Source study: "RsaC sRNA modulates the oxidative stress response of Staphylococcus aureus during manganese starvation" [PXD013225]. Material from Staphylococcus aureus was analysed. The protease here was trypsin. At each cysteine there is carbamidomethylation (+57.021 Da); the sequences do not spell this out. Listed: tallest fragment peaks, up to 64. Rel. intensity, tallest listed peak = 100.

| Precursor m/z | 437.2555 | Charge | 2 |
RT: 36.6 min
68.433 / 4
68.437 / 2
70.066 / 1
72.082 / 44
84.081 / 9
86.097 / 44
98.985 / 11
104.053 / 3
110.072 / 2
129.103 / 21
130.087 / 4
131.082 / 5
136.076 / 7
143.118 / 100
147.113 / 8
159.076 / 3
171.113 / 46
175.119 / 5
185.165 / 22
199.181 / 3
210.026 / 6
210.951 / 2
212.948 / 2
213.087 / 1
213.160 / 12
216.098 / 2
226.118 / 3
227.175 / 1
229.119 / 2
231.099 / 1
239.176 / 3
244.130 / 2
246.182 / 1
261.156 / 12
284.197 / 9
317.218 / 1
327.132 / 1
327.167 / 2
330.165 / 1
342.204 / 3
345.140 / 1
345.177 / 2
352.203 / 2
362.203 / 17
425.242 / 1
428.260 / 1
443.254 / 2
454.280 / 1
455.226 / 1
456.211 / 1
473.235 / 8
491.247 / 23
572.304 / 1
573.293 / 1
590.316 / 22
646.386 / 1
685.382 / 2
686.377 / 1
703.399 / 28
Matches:
  AVLVETNK, 0.99
Mods: none | Calculated mass: 872.4967 Da | Matched intensity: 86% | Bonds covered: 6 of 7 | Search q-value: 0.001 | Protein match: Glutamine--fructose-6-phosphate aminotransferase [isomerizing] (glmS, P64227) | Residues: 356-363 | Neutral mass: 872.496 Da
Peak identities: 147.113 [y1]; 261.156 [y2]; 362.203 [y3]; 491.247 [y4]; 590.316 [y5]; 703.399 [y6]; 352.203 [y6++]; 171.113 [b2]; 284.197 [b3]; 129.103 [y1-H2O]; 130.087 [y1-NH3]; 244.130 [y2-NH3]; 345.177 [y3-NH3]; 473.235 [y4-H2O]; 572.304 [y5-H2O]; 573.293 [y5-NH3]; 685.382 [y6-H2O]; 686.377 [y6-NH3]; 143.118 [a2]; 185.165 [internal VL-CO]; 213.087 [internal ET-H2O]; 213.160 [internal VL]; 216.098 [internal TN]; 229.119 [internal VE]; 231.099 [internal ET]; 327.132 [internal ETN-H2O]; 330.165 [internal VET]; 342.204 [internal LVE]; 345.140 [internal ETN]; 443.254 [internal LVET]; 72.082 [V immonium]; 84.081 [K-NH3 immonium]; 86.097 [L/I immonium]